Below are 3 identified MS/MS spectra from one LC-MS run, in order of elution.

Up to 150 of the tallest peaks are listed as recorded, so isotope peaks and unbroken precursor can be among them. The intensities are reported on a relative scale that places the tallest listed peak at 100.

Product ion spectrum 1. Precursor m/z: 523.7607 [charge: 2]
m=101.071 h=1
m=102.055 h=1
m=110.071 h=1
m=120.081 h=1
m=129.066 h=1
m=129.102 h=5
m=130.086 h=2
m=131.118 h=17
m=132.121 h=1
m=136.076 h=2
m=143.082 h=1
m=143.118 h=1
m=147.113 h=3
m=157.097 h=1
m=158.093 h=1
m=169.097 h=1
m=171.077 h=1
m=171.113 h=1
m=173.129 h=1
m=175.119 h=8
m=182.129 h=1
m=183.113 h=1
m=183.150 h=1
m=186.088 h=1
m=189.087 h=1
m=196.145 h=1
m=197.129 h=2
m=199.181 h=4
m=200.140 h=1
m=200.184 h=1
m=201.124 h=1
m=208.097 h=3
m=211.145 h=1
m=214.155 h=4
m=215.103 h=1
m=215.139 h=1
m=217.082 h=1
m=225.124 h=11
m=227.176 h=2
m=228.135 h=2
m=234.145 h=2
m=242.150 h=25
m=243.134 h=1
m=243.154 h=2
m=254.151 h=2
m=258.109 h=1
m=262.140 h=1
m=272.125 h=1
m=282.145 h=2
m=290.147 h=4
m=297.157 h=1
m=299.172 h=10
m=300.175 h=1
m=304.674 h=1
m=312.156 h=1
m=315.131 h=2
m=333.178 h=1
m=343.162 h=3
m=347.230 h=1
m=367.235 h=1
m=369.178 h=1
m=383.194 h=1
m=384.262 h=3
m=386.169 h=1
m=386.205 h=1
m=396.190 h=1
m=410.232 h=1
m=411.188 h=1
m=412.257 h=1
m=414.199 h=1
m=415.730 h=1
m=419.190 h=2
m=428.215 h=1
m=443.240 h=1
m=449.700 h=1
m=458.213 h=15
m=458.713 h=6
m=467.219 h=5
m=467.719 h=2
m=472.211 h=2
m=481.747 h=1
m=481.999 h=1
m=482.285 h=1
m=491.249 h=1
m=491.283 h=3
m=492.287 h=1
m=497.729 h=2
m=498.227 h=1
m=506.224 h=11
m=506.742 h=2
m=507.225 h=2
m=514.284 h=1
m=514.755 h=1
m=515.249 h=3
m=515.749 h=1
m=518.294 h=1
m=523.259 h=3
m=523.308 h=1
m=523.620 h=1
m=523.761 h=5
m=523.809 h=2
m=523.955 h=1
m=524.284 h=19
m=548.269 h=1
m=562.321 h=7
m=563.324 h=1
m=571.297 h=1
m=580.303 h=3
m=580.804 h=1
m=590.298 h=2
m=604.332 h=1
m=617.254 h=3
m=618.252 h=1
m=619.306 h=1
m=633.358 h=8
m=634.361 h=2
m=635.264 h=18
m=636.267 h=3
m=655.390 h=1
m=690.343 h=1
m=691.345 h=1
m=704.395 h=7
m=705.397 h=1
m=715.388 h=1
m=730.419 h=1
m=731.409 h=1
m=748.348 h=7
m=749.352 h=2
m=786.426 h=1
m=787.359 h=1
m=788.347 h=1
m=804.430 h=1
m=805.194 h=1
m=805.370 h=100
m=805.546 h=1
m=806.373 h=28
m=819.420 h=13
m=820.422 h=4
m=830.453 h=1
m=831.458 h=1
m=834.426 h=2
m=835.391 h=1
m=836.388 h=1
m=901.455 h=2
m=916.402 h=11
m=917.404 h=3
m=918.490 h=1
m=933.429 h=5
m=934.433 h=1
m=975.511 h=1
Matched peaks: y1 = 175.119 | y2 = 290.147 | y3 = 419.190 | y4 = 506.224 | y5 = 635.264 | y6 = 748.348 | y7 = 805.370 | y8 = 933.429 | y8 2+ = 467.219 | b2 = 242.150 | b3 = 299.172 | b4 = 412.257 | y1-NH3 = 158.093 | y5-H2O = 617.254 | y7-H2O = 787.359 | y7-NH3 = 788.347 | y8-NH3 = 916.402 | y8-H2O 2+ = 458.213 | b2-NH3 = 225.124 | b3-NH3 = 282.145 | a2 = 214.155 | a4 = 384.262 | precursor-H2O 2+ = 514.755 | precursor-NH3 2+ = 515.249 | precursor 2+ = 523.761 | GL-CO internal = 143.118 | GL internal = 171.113 | QG internal = 186.088 | ES-CO internal = 189.087 | LE-CO internal = 215.139 | ES internal = 217.082 | LE internal = 243.134 | QGLE internal = 428.215 | Imm-Q = 101.071 | Imm-E = 102.055 | b2 isotope = 243.154 | b3 isotope = 300.175 | y8-H2O 2+ isotope = 458.713 | y8 2+ isotope = 467.719 | y4 isotope = 507.225 | precursor-NH3 2+ isotope = 515.749 | y5-H2O isotope = 618.252 | y5 isotope = 636.267 | y6 isotope = 749.352 | y7 isotope = 806.373 | y8-NH3 isotope = 917.404 | y8 isotope = 934.433
Potential peptides:
#1 LQGLESEDR	0.99
Modified residues: none
Chemical formula: C42H71N13O18
Precursor error: +2.7 ppm
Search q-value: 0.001
Protein match: thioredoxin-dependent peroxiredoxin (Prdx4, A0A9J7GJH0)
Cleavage: one end was not made by the enzyme

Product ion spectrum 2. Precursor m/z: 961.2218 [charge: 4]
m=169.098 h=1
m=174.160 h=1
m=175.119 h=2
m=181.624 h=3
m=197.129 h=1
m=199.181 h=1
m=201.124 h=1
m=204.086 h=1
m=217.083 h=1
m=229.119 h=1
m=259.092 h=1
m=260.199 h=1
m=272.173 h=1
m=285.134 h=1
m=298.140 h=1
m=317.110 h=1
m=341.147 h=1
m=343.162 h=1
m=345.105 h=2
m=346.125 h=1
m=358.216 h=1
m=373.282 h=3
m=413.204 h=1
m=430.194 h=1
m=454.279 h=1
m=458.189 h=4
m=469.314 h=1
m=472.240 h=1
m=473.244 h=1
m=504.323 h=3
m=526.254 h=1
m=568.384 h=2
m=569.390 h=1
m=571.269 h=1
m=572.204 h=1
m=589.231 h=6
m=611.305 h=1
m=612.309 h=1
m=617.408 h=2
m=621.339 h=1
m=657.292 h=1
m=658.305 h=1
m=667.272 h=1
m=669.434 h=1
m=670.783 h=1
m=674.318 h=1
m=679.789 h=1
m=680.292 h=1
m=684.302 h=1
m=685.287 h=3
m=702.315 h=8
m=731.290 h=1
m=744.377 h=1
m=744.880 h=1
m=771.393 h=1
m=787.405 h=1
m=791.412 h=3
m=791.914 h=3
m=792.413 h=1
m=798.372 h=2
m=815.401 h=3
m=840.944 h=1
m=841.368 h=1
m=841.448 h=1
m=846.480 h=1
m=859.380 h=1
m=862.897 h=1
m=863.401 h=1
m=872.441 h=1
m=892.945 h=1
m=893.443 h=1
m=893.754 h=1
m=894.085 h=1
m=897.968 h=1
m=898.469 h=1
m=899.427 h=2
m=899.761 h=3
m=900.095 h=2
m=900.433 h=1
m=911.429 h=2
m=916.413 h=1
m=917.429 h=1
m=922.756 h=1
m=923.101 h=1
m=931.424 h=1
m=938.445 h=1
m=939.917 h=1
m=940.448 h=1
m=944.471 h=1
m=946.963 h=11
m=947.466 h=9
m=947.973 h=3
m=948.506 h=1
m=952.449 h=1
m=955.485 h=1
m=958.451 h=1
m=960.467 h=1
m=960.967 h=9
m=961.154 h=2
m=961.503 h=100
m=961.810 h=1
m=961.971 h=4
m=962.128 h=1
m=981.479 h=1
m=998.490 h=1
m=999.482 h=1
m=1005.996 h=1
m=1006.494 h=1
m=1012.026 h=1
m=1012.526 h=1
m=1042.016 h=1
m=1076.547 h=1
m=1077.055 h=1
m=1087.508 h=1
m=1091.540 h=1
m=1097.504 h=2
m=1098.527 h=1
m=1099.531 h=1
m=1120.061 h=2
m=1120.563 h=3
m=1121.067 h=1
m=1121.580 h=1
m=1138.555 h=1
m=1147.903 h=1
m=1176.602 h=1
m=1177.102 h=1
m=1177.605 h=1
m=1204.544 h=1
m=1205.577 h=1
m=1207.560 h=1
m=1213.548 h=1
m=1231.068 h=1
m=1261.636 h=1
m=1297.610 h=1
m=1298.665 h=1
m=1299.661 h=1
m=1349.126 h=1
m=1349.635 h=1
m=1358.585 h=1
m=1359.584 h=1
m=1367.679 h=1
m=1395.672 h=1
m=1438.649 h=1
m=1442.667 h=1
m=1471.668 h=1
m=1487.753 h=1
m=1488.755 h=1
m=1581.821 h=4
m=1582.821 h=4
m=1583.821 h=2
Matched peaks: y5 = 568.384 | y6 = 669.434 | y11 = 1298.665 | y14 = 1581.821 | y14 2+ = 791.412 | y15 2+ = 840.944 | y16 2+ = 897.968 | y18 2+ = 1012.026 | y19 2+ = 1076.547 | y20 2+ = 1120.061 | y21 2+ = 1176.602 | b5 = 472.240 | b9 = 859.380 | b10 = 958.451 | b4-H2O = 341.147 | b9-H2O = 841.368 | b10-H2O = 940.448 | b14-H2O = 1358.585 | b15-H2O = 1471.668 | precursor 4+ = 960.967 | y5 isotope = 569.390 | y14 2+ isotope = 791.914 | y14 2+ 2nd isotope = 792.413 | y15 2+ isotope = 841.448 | y16 2+ isotope = 898.469 | y18 2+ isotope = 1012.526 | y19 2+ isotope = 1077.055 | y20 2+ isotope = 1120.563 | y20 2+ 2nd isotope = 1121.067 | y21 2+ isotope = 1177.102 | y21 2+ 2nd isotope = 1177.605 | y11 isotope = 1299.661 | b14-H2O isotope = 1359.584 | y14 isotope = 1582.821 | y14 2nd isotope = 1583.821
Potential peptides:
#1 EGTAISDNAVEDSSIISEEVNVPSVEEQQDTPPVKK selected as M+1	0.90
Modified residues: none
Chemical formula: C161H262N42O66
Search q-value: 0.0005
Protein match: Aspartyl/asparaginyl beta-hydroxylase (Asph, A0A8C2MVD9)

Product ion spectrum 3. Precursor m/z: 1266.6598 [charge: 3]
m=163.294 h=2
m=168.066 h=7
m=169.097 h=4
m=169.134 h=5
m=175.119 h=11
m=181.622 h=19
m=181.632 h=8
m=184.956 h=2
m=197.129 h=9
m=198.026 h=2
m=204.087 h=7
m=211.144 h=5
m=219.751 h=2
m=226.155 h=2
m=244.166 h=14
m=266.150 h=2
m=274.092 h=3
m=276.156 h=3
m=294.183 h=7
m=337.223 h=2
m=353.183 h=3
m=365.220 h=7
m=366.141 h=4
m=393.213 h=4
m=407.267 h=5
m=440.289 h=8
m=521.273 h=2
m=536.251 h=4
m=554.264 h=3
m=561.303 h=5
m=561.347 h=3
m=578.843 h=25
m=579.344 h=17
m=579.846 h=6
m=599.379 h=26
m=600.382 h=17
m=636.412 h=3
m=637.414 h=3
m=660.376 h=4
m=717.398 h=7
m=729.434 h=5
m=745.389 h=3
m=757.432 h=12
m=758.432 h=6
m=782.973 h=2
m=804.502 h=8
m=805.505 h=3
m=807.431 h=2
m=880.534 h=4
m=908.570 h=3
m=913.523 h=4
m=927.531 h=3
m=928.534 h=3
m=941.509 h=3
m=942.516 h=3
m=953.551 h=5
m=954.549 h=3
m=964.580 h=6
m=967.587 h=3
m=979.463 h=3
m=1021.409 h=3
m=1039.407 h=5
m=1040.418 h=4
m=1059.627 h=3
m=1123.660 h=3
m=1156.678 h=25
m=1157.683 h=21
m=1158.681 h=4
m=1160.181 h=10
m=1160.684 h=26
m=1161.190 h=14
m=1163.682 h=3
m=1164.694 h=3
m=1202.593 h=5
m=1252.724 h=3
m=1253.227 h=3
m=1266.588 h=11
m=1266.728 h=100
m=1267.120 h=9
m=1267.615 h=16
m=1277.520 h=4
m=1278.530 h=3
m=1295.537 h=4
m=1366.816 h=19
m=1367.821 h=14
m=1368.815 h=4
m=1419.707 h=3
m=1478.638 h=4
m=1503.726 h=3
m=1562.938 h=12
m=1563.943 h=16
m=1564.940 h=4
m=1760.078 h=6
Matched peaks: y2 = 244.166 | y4 = 440.289 | y6 = 636.412 | y8 = 804.502 | y11 = 1059.627 | y12 = 1156.678 | y12 2+ = 578.843 | y14 = 1366.816 | y16 = 1562.938 | y24 2+ = 1160.181 | b10 = 1039.407 | y2-H2O = 226.155 | PAP internal = 266.150 | PVP internal = 294.183 | PSAP internal = 353.183 | PAPV internal = 365.220 | PPPT internal = 393.213 | PVPL internal = 407.267 | PPSAPA internal = 521.273 | PPPTPA internal = 561.303 | PAPVPV internal = 561.347 | y12 2+ isotope = 579.344 | y12 2+ 2nd isotope = 579.846 | y6 isotope = 637.414 | y8 isotope = 805.505 | b10 isotope = 1040.418 | y12 isotope = 1157.683 | y12 2nd isotope = 1158.681 | y24 2+ isotope = 1160.684 | y24 2+ 2nd isotope = 1161.190 | y14 isotope = 1367.821 | y14 2nd isotope = 1368.815 | y16 isotope = 1563.943 | y16 2nd isotope = 1564.940
Potential peptides:
#1 MEYGPSSADTPSAPSPPPTPAPVPVPLPPSAPAPVPVPK selected as M+1	0.90
Modified residues: none
Chemical formula: C175H270N40O52S
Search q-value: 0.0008

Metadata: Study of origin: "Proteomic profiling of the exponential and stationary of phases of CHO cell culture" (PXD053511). The biological material was derived from Cricetulus griseus. Conditions of this sample: strain: CHO-K1GS (non-antibody producing); material: cell pellet; medium: CD FortiCHO with 4 mM L-glutamine; treatment: cycloheximide before harvest; dose: 100 µg/ml for 5 min; time: 96 h (exponential phase). The proteins had been digested by trypsin. Instrument and fragmentation method: Orbitrap Eclipse, HCD.